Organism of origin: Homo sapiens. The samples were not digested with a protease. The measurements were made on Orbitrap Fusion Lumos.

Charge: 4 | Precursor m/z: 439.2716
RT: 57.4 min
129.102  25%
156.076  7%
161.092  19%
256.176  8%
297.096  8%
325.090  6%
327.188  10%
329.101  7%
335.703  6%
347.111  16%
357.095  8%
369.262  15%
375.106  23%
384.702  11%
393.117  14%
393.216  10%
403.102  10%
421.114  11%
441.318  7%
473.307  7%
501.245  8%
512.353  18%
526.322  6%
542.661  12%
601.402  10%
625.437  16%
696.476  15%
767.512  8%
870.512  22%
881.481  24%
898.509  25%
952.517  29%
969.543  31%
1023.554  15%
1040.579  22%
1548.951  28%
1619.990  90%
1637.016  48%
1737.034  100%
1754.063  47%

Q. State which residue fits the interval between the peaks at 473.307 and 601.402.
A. gap=128.095; residue=lysine (K); residue mass=128.095

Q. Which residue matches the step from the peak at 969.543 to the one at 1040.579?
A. The distance between the peaks is 71.036, which fits the residue mass of alanine (A), 71.037.

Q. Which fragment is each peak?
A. y2 at 161.092, b7-NH3++ at 384.702, b7++ at 393.216, ALKK internal at 441.318, y5 at 473.307, y16+++ at 542.661, y6 at 601.402, a8 at 870.512, b8-NH3 at 881.481, b8 at 898.509, b9-NH3 at 952.517, b9 at 969.543, b10-NH3 at 1023.554, b10 at 1040.579, p at 1754.063

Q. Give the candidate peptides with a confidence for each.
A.
* KERNGLSLAALKKALAA (prob. 0.99)

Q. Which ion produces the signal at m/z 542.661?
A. Identity of m/z 542.661: y16+++ - the last 16 residues (ERNGLSLAALKKALAA), charge 3+.

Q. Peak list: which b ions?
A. b7, b8, b9 and b10.

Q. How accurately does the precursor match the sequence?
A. Using the theoretical m/z of 439.2716, one obtains an error of -0.1 ppm.

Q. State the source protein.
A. Histone H1.5 (H1-5, P16401), residues 55 to 71.